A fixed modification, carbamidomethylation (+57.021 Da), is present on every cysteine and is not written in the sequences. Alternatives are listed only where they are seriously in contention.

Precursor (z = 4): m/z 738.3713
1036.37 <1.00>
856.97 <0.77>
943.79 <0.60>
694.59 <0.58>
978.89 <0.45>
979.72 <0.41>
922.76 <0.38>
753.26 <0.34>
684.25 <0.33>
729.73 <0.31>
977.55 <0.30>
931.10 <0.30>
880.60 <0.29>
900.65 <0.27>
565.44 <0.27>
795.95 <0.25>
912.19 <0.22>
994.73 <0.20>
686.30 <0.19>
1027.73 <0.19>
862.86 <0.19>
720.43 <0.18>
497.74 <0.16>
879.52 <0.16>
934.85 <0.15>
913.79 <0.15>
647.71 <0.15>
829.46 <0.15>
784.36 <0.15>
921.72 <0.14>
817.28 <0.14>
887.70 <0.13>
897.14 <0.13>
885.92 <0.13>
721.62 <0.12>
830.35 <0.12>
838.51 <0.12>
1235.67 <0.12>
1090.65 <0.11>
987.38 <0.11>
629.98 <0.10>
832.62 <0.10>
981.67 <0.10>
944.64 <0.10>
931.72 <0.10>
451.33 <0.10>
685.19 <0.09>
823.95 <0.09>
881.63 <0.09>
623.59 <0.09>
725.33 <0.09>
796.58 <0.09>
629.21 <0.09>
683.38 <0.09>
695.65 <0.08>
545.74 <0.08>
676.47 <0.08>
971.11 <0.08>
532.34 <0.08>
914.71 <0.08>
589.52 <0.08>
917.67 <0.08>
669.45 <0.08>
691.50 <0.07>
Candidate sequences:
* SIFHVMDFISVDK[+8.0142]ENDANWETVLPK[+8.0142] - 0.99
Calculated monoisotopic mass: 2949.4553 Da
Precursor mass error: +0.3 ppm
Cleavages seen: 9 of 24
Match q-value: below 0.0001
Organism: Staphylococcus aureus
Neutral mass: 2949.456 Da
Order not shown by the fragments: S1-I2, F3-F8, V11-D16, T21-K25
Fragment annotation:
1036.37 <1.00> <b18 2+>
856.97 <0.77> <unassigned>
943.79 <0.60> <b16 2+>
694.59 <0.58> <y6>
978.89 <0.45> <unassigned>
979.72 <0.41> <unassigned>
922.76 <0.38> <unassigned>
753.26 <0.34> <b19 3+>
684.25 <0.33> <unassigned>
729.73 <0.31> <unassigned>
977.55 <0.30> <b8>
931.10 <0.30> <y16 2+>
880.60 <0.29> <y7>
900.65 <0.27> <unassigned>
565.44 <0.27> <y5>
795.95 <0.25> <unassigned>
912.19 <0.22> <unassigned>
994.73 <0.20> <y8>
686.30 <0.19> <unassigned>
1027.73 <0.19> <unassigned>
862.86 <0.19> <unassigned>
720.43 <0.18> <unassigned>
497.74 <0.16> <unassigned>
879.52 <0.16> <unassigned>
934.85 <0.15> <unassigned>
913.79 <0.15> <unassigned>
647.71 <0.15> <unassigned>
829.46 <0.15> <unassigned>
784.36 <0.15> <unassigned>
921.72 <0.14> <unassigned>
817.28 <0.14> <unassigned>
887.70 <0.13> <y15 2+>
897.14 <0.13> <unassigned>
885.92 <0.13> <unassigned>
721.62 <0.12> <unassigned>
830.35 <0.12> <unassigned>
838.51 <0.12> <unassigned>
1235.67 <0.12> <unassigned>
1090.65 <0.11> <b9>
987.38 <0.11> <unassigned>
629.98 <0.10> <unassigned>
832.62 <0.10> <unassigned>
981.67 <0.10> <unassigned>
944.64 <0.10> <unassigned>
931.72 <0.10> <unassigned>
451.33 <0.10> <unassigned>
685.19 <0.09> <unassigned>
823.95 <0.09> <unassigned>
881.63 <0.09> <y7 M+1>
623.59 <0.09> <unassigned>
725.33 <0.09> <unassigned>
796.58 <0.09> <unassigned>
629.21 <0.09> <unassigned>
683.38 <0.09> <unassigned>
695.65 <0.08> <y6 M+1>
545.74 <0.08> <unassigned>
676.47 <0.08> <y6-H2O>
971.11 <0.08> <unassigned>
532.34 <0.08> <unassigned>
914.71 <0.08> <unassigned>
589.52 <0.08> <b10 2+>
917.67 <0.08> <y23 3+>
669.45 <0.08> <unassigned>
691.50 <0.07> <unassigned>

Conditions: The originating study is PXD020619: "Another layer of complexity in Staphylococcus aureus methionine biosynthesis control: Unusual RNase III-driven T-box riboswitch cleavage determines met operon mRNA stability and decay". The specimen is from Staphylococcus aureus subsp. aureus str. Newman. The digestion used trypsin. The spectra were recorded with CID fragmentation. Fragments were measured at unit resolution, so match them within 0.5 m/z.